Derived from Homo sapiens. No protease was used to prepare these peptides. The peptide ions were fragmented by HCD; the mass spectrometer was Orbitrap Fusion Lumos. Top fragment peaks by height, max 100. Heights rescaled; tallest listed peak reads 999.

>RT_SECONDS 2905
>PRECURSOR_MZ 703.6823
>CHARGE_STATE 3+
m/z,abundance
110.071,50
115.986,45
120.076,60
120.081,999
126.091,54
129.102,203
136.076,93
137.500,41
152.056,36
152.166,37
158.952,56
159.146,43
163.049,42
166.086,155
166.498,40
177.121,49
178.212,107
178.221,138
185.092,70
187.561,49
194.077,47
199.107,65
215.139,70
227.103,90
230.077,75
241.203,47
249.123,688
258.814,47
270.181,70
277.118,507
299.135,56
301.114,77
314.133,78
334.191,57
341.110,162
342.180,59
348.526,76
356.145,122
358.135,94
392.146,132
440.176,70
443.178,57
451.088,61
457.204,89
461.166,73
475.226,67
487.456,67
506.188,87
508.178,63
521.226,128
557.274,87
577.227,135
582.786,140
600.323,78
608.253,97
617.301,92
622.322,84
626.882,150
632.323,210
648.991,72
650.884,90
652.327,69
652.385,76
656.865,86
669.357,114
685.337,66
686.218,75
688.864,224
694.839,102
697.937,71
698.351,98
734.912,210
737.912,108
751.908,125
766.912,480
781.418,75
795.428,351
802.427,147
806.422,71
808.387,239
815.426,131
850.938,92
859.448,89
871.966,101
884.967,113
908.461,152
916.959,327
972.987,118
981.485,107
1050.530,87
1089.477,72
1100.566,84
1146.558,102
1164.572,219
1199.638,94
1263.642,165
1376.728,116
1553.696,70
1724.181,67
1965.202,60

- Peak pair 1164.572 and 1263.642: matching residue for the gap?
  Here the gap is 99.070, a match for valine (V) with its residue mass of 99.068.

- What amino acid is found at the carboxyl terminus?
  The residue is leucine or isoleucine (L/I).

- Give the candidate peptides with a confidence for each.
  FEDNAGVIVNNKGEM[+15.9949]KGSAI
Match probability: 99%

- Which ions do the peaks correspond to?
  imm F at 120.081, internal DN at 230.077, a2 at 249.123, internal GVI at 270.181, b2 at 277.118, internal DNA at 301.114, internal NAGV at 342.180, internal DNAG at 358.135, b3 at 392.146, b4 at 506.188, b5 at 577.227, y11^2+ at 582.786, y12-CH4SO^2+ at 600.323, y6 at 622.322, y12^2+ at 632.323, y13-CH4SO^2+ at 656.865, y13^2+ at 688.864, y15-CH4SO^2+ at 734.912, y15^2+ at 766.912, y16^2+ at 802.427, y8 at 808.387, y17-NH3^2+ at 850.938, y17^2+ at 859.448, y18-CH4SO^2+ at 884.967, y18-NH3^2+ at 908.461, y18^2+ at 916.959, y19^2+ at 981.485, y10 at 1050.530, y11-CH4SO at 1100.566, y11-H2O at 1146.558, y11 at 1164.572, y12-CH4SO at 1199.638, y12 at 1263.642, y13 at 1376.728

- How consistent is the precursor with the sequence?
  Theoretical m/z 703.6809; mass error +2.0 ppm.

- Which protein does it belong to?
  Large ribosomal subunit protein uL14 (RPL23, P62829), residues 98 to 117.

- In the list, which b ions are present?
  b2, b3, b4 and b5.